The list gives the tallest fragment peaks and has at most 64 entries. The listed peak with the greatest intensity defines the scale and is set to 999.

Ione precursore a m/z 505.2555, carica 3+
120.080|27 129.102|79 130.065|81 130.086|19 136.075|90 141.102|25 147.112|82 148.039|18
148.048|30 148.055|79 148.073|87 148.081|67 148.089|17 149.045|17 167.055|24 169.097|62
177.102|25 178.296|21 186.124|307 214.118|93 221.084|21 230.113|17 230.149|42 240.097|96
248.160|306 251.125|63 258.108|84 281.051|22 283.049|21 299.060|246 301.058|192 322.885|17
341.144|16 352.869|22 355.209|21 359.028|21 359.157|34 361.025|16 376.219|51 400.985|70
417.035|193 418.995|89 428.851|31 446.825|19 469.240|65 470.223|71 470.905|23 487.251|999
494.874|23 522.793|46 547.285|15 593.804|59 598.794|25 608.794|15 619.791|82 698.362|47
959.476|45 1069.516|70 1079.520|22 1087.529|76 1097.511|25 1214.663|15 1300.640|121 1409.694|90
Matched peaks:
| m/z | ion |
|---|---|
| 147.112 | y(1)+ +K |
| 698.362 | y(5)+ |
| 959.476 | y(7)+ +NF |
| 1087.529 | y(8)+ +Q |
| 593.804 | y(9)++ +V |
| 1300.640 | y(10)+ +N |
| 214.118 | b(2)+ +NV |
| 129.102 | y(1)-H2O+ |
| 130.086 | y(1)-NH3+ |
| 1069.516 | y(8)-H2O+ |
| 186.124 | a(2)+ |
| 120.080 | imm(F) |
Peptide call: NVNVQNFHIS(fo)WK (prob. 85%)
Modifications: formylation on S10 | Calculated monoisotopic mass: 1512.7474 Da | Error: -1.8 ppm | Matched intensity: 21% | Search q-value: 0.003 | Source protein: Alpha-actinin-4 (ACTN4, O43707) | Species: Homo sapiens | Order taken from the database: N1-V2, N6-F7, H8-W11

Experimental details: The sample analysed here came from Homo sapiens. Affinity purification-mass spectrometry of Twin-Strep-tagged PD-1 expressed in Jurkat T cells to define the PD-1 interactome after contact with Raji B cells, with or without PD-L1 and the superantigen SEE. Cells were lysed before or 2 and 5 min after contact, with untagged PD-1 Jurkat cells as specificity controls, in three biological replicates. The runs here are peak lists from data-dependent runs used for spectral library building. Sample details: strain: Jurkat T cells with Raji B cells; material: cell lysate; extract: Strep-Tactin affinity purification of PD-1 complexes. Protease: trypsin. Recorded on Orbitrap Fusion Lumos. Note that fragments of known charge are reported as if singly charged.